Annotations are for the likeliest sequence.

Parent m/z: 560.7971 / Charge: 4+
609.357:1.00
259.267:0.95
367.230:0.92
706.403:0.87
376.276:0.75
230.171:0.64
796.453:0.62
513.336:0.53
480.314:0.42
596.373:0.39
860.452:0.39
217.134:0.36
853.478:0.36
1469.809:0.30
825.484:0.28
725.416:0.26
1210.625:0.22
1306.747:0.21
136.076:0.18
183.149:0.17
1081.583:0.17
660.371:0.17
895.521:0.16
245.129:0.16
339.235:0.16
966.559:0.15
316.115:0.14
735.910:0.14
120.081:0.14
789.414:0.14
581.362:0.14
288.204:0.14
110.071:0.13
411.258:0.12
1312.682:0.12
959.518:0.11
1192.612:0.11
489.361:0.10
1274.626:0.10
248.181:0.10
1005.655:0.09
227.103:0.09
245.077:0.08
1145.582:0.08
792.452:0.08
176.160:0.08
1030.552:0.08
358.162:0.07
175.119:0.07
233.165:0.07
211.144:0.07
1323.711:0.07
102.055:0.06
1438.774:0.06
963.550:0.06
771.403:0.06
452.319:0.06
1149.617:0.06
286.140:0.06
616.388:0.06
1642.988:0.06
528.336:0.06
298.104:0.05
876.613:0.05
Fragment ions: y1 = 376.28 | y2 = 513.34 | y3 = 660.37 | y4 = 789.41 | y5 = 860.45 | y6 = 959.52 | y7 = 1030.55 | y8 = 1145.58 | y9 = 1274.63 | b1 = 367.23 | b2 = 480.31 | b3 = 609.36 | b4 = 706.40 | b5 = 853.48 | b6 = 966.56 | b8 = 1210.63 | y3-64 = 596.37 | y4-64 = 725.42 | y4-18 = 771.40 | y5-64 = 796.45 | y6-64 = 895.52 | y8-64 = 1081.58 | y10-64 = 1323.71 | b8-18 = 1192.61 | a1 = 339.24 | a2 = 452.32 | a3 = 581.36 | a5 = 825.48 | internal-PF-28 = 217.13 | internal-EP = 227.10 | internal-ED = 245.08 | internal-PF = 245.13 | internal-DAV = 286.14 | internal-EDA-18 = 298.10 | internal-EDA = 316.12 | internal-IED = 358.16 | immonium E = 102.06 | immonium H = 110.07 | immonium F = 120.08 | cleaved tag = 230.17
Sequence: (tmt)-HIEPFIEDAVAEM(ox)HK(tmt)
Conf.: 0.90
PTMs: a TMT 6/10/11-plex tag on the N-terminus, oxidation on M13 and a TMT 6/10/11-plex tag on K15; Elemental formula: C95[13C]8H160N22[15N]2O29S; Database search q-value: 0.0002; Source protein: Coproporphyrin III ferrochelatase (cpfC, P32396)

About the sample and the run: Sample origin: Bacillus subtilis PY79. Sample details: strain: PY79; material: mature spores; extract: high pH reversed-phase peptide fraction; fraction: 2. Digestion enzyme: trypsin. The peptides were measured on Orbitrap Fusion.